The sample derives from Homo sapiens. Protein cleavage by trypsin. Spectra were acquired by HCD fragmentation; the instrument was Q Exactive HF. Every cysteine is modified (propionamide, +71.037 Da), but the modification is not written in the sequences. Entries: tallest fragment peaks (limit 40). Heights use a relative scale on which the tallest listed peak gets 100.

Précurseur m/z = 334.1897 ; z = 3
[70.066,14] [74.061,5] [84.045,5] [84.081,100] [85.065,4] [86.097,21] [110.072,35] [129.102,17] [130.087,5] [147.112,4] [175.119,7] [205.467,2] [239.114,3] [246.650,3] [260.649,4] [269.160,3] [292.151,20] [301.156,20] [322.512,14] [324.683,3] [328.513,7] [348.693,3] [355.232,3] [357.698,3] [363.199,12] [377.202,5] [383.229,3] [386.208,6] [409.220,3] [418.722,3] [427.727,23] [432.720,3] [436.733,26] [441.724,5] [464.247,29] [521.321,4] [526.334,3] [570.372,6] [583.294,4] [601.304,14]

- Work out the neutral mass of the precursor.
  (m/z − 1.00728) × 3 = 999.547 Da.

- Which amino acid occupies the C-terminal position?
  Arginine, symbol R.

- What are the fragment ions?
  imm. T (74.061), imm. K-NH3 (84.081), imm. L/I (86.097), imm. H (110.072), y1 (175.119), int HT (239.114), b5-NH3++ (260.649), b5++ (269.160), y5-H2O++ (292.151), y5++ (301.156), precursor-NH3+++ (328.513), y6-H2O++ (348.693), y6++ (357.698), y3 (363.199), y7-H2O++ (377.202), b4-NH3 (383.229), y7++ (386.208), int TGIH (409.220), y8-H2O++ (427.727), y8++ (436.733), y4 (464.247), y5-H2O (583.294), y5 (601.304)

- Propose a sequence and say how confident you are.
  KTGIHTSTR (firm, 99%)

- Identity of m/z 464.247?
  Assignment for m/z 464.247: y4, i.e. the last 4 residues (TSTR), charge 1+.

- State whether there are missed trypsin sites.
  No cut occurred after K1, so the count is 1.

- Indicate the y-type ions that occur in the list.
  y1, y3, y4, y5, y6, y7 and y8.